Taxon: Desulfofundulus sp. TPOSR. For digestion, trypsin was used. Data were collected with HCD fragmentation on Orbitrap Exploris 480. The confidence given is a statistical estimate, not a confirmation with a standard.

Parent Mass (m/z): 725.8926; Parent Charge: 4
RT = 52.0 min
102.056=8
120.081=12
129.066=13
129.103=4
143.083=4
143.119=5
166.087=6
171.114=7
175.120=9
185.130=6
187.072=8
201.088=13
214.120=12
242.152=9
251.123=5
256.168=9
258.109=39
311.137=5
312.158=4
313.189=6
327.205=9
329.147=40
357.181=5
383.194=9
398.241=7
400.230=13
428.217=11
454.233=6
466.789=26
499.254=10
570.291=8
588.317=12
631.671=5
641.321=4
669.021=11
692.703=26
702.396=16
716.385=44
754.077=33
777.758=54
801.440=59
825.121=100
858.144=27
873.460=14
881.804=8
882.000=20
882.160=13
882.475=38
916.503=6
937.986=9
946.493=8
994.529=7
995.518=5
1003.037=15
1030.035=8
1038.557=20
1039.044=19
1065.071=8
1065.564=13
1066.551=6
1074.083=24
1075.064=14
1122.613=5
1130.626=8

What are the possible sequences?
AGEAVAAALAALEPFDERADFLRELVR (confidence 99%)

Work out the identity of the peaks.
[(102.056, "immonium E"), (120.081, "immonium F"), (129.066, "b2"), (143.083, "internal-AA"), (143.119, "internal-AV-CO"), (171.114, "internal-AV"), (175.120, "y1"), (185.130, "internal-AL"), (187.072, "internal-GE"), (201.088, "internal-EA"), (214.120, "internal-AAA"), (242.152, "internal-AVA"), (256.168, "internal-AAL"), (258.109, "b3"), (311.137, "b4-H2O"), (313.189, "internal-AVAA"), (327.205, "internal-AAAL"), (329.147, "b4"), (357.181, "internal-GEAV"), (428.217, "b5"), (466.789, "y7^2"), (499.254, "b6"), (570.291, "b7"), (588.317, "y14^3"), (641.321, "b8"), (669.021, "y16^3"), (692.703, "y17^3"), (702.396, "y11^2"), (716.385, "y18^3"), (754.077, "y19^3"), (777.758, "y20^3"), (801.440, "y21^3"), (825.121, "y22^3"), (858.144, "y23^3"), (873.460, "y14-NH3^2"), (937.986, "y15-NH3^2"), (946.493, "y15^2"), (994.529, "y16-NH3^2"), (1003.037, "y16^2"), (1030.035, "y17-NH3^2"), (1038.557, "y17^2"), (1065.071, "y18-H2O^2"), (1065.564, "y18-NH3^2"), (1074.083, "y18^2"), (1130.626, "y19^2")]

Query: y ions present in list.
y1, y7, y11, y14, y15, y16, y17, y18, y19, y20, y21, y22 and y23.

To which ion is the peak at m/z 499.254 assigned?
Peak m/z 499.254 -> b6: the first 6 residues (AGEAVA), charge 1+.

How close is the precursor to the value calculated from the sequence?
Error in ppm: +7.6 (calculated m/z 725.8871).

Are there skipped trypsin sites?
2 found, after R18 and R23.